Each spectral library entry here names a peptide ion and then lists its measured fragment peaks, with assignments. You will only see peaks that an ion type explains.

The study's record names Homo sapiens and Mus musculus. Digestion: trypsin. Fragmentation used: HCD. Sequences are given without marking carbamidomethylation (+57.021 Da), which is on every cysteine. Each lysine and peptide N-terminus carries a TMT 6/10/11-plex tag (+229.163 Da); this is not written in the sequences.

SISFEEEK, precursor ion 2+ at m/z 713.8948
230.170 100 tag ion
289.207 12 a1
317.202 47 b1
376.276 35 y1
402.291 18 a2
412.274 3 b2-H2O
430.287 27 b2
487.307 3 y2-H2O
489.324 4 a3
499.303 3 b3-H2O
505.319 23 y2
517.318 25 b3
616.352 3 y3-H2O
634.360 22 y3
636.391 6 a4
646.376 2 b4-H2O
664.387 11 b4
704.891 19 parent-H2O++
745.390 3 y4-H2O
763.404 15 y4
765.435 6 a5
793.429 24 b5
894.481 6 a6
910.473 12 y5
922.471 16 b6
997.503 31 y6
1023.522 4 a7
1051.514 14 b7
1110.583 14 y7
P(correct): 99%

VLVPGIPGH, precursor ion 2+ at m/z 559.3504
110.071 20 immonium H
155.081 5 internal-PG
156.077 87 y1
195.088 4 y2-H2O
213.098 38 y2
230.170 25 tag ion
292.140 6 y3-H2O
301.243 10 a1
310.151 79 y3
329.238 25 b1
414.326 4 a2
442.322 58 b2
513.396 9 a3
541.390 100 b3
577.307 3 y6
695.463 58 b5
780.550 22 a6
808.546 20 b6
P(correct): 99%

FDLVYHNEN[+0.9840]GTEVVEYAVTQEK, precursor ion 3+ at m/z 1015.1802
110.071 34 immonium H
136.075 17 immonium Y
229.118 10 internal-DL
230.170 64 tag ion
235.107 7 internal-YA
301.128 9 internal-YH
376.275 56 y1
492.265 50 b2
502.772 25 b6++
505.317 48 y2
559.793 40 b7++
605.349 57 b3
616.346 13 y3-NH3
624.316 48 b8++
633.375 39 y3
681.829 37 b9++
704.417 100 b4
710.339 16 b10++
734.423 71 y4
751.856 22 b11-H2O++
752.358 28 b11-H2O++ isotope
760.859 13 b11++
761.363 17 b11++ isotope
816.380 36 b12-H2O++
825.384 52 b12++
833.490 43 y5
865.907 7 b13-H2O++
867.478 99 b5
874.915 27 b13++
875.420 37 b13++ isotope
904.529 41 y6
915.944 7 b14-NH3++
924.458 14 b14++
980.460 9 b15-NH3++
1004.538 26 b6
1067.590 35 y7
1118.574 8 b7
1196.633 25 y8
1247.625 10 b8
P(correct): 99%

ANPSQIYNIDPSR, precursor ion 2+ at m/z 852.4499
136.075 2 immonium Y
157.097 2 internal-PS-CO
158.092 3 y1-NH3
175.119 18 y1
185.091 3 internal-PS
230.170 42 tag ion
245.124 4 y2-NH3
262.150 2 y2
273.212 10 a1
278.113 2 internal-YN
295.140 2 internal-PSQ-H2O
301.207 15 b1
313.150 4 internal-PSQ
341.193 8 y3-H2O
342.177 11 y3-NH3
359.203 100 y3
387.255 7 a2
415.250 23 b2
426.233 2 internal-PSQI
457.205 2 y4-NH3
474.232 2 y4
512.301 2 b3
571.339 2 a4
599.334 5 b4
699.397 4 a5
709.381 2 b5-H2O
727.391 16 b5
812.481 3 a6
840.474 9 b6
843.936 2 parent-NH3++
864.414 3 y7
977.503 2 y8
1003.534 4 b7
1117.576 5 b8
1192.592 2 y10
1289.638 7 y11
1328.660 2 b10-NH3
1345.683 8 b10
1403.679 3 y12
P(correct): 99%